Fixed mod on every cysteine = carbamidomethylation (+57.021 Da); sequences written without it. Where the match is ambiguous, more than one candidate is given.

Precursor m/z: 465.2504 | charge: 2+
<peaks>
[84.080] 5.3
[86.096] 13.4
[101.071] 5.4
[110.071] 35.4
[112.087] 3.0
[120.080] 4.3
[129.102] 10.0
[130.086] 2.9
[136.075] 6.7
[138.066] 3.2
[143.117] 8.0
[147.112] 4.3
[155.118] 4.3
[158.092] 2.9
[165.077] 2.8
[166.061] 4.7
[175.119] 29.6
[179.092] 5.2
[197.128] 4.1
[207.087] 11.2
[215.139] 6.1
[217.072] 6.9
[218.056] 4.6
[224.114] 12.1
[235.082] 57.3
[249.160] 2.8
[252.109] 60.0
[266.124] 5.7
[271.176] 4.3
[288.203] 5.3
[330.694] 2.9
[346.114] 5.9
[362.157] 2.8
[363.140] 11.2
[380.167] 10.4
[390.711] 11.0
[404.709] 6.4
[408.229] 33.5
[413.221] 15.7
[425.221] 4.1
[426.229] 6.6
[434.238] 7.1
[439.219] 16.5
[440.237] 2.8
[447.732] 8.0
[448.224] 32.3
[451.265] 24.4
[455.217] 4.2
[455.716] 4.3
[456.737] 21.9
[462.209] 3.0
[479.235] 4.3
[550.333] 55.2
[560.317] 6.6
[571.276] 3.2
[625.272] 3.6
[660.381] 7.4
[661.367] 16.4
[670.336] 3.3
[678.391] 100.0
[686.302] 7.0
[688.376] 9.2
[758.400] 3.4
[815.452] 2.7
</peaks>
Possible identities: {"NHQVYIR": "almost certain, 99%"}
Modifications: none | Calculated mass: 928.4879 Da | Bond coverage: 6 of 6 | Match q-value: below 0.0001 | Measured neutral mass: 928.486 Da
Explained peaks:
86.096 → L/I immonium
101.071 → Q immonium
110.071 → H immonium
112.087 → R-NH3 immonium
136.075 → Y immonium
158.092 → y1-NH3
175.119 → y1
224.114 → a2
235.082 → b2-NH3
252.109 → b2
266.124 → internal HQ
271.176 → y2-NH3
288.203 → y2
362.157 → b3-H2O
363.140 → b3-NH3
380.167 → b3
408.229 → y6(2+)
434.238 → y3-NH3
451.265 → y3
456.737 → prec-NH3(2+)
462.209 → b4-NH3
479.235 → b4
550.333 → y4
625.272 → b5-NH3
661.367 → y5-NH3
678.391 → y5
815.452 → y6

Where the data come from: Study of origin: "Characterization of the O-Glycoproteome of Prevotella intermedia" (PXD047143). Sample organism: Prevotella intermedia ATCC 25611 = DSM 20706. Peptides were generated by digestion with trypsin. Mass spectrometer: Orbitrap Fusion Lumos.